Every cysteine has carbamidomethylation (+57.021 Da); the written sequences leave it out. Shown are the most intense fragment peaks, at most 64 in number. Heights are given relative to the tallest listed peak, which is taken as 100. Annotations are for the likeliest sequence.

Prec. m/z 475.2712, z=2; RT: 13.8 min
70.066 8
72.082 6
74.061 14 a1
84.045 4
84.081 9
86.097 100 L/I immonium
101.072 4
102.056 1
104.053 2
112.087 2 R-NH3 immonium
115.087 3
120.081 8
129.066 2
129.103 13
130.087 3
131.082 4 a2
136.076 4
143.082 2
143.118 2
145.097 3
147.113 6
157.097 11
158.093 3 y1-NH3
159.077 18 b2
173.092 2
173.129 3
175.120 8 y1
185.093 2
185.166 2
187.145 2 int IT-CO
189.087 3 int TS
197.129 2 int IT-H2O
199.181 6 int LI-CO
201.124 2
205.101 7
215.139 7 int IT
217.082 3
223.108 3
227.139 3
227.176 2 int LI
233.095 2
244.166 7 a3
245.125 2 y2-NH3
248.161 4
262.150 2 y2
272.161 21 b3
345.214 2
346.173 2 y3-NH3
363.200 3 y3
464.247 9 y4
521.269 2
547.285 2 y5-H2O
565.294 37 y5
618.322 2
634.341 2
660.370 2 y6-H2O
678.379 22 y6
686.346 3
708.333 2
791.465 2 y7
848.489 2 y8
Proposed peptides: {"TGLITTTSR": "very high"}
Mods: none; Elemental formula: C39H72N12O15; Calculated monoisotopic mass: 948.5240 Da; Observed mass: 948.528 Da; Residues whose order the peaks leave open: none

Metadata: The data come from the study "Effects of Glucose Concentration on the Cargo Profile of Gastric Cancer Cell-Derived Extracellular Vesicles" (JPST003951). The sample was sourced from Mus musculus. EVs isolated from conditioned media of GAN-KP cells; proteins analysed by LC-MS/MS on a Q Exactive and searched against SwissProt Mus musculus. Conditions of this sample: strain: GAN-KP gastric cancer cells; material: extracellular vesicles from conditioned medium. Proteolytic enzyme: trypsin. Instrument | Q Exactive.